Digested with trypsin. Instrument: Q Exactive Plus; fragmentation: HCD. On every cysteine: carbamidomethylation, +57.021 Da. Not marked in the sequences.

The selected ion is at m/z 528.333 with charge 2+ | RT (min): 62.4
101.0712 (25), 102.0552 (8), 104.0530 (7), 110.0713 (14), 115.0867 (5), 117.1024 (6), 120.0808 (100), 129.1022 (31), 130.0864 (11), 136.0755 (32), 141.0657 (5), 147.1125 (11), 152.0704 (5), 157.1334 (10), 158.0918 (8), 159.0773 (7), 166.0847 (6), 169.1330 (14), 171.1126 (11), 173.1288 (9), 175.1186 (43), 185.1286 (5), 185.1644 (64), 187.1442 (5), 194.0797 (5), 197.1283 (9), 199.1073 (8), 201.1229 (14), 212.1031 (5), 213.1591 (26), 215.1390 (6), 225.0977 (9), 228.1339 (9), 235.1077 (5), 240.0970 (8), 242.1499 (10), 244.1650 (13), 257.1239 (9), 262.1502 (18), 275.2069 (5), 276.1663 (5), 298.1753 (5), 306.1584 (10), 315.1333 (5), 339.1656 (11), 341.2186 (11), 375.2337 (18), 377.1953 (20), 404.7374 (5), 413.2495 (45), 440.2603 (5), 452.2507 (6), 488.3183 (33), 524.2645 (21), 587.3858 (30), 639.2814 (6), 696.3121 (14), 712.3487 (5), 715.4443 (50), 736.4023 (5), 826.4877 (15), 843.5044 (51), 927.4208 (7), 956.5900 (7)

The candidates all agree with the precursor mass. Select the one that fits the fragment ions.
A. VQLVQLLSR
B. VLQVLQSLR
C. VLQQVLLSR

Answer: C, VLQQVLLSR.

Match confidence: 99%
Interpreted peaks: y1 at 175.1186; y2 at 262.1502; y3 at 375.2337; y4 at 488.3183; y5 at 587.3858; y6 at 715.4443; y7 at 843.5044; y8 at 956.5900; b2 at 213.1591; b3 at 341.2186; y1-17 at 158.0918; y7-18(2+) at 413.2495; b4-17 at 452.2507; a2 at 185.1644; internal LS-28 at 173.1288; internal LS at 201.1229; internal QV at 228.1339; internal LQ at 242.1499; internal QQ at 257.1239; imm Q at 101.0712